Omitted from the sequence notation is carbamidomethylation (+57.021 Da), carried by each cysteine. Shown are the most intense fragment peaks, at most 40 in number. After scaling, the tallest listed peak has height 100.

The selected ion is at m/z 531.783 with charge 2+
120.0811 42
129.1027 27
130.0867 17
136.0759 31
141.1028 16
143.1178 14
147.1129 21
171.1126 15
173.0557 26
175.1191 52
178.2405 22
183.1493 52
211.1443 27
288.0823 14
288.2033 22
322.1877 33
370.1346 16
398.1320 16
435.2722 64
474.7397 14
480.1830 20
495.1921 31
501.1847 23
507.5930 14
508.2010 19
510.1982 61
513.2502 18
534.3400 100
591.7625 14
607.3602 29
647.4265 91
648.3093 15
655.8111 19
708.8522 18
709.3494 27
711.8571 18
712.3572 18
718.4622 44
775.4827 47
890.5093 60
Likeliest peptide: GDN(+0.98)GALVIFR 0.99
Intensity explained: 48%; Cleavages seen: 8 of 9
Interpreted peaks: 175.1191: y(1), 322.1877: y(2), 435.2722: y(3), 534.3400: y(4), 647.4265: y(5), 718.4622: y(6), 775.4827: y(7), 890.5093: y(8), 173.0557: b(2), 288.0823: b(3), 398.1320: b(5)-H2O, 120.0811: F immonium

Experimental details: This one is from Moorella thermoacetica ATCC 39073. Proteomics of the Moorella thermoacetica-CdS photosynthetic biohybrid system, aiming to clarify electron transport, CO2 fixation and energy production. The sample: strain: ATCC 39073. Protease used: trypsin. The spectra come from Orbitrap Fusion Lumos, and fragmentation was by HCD.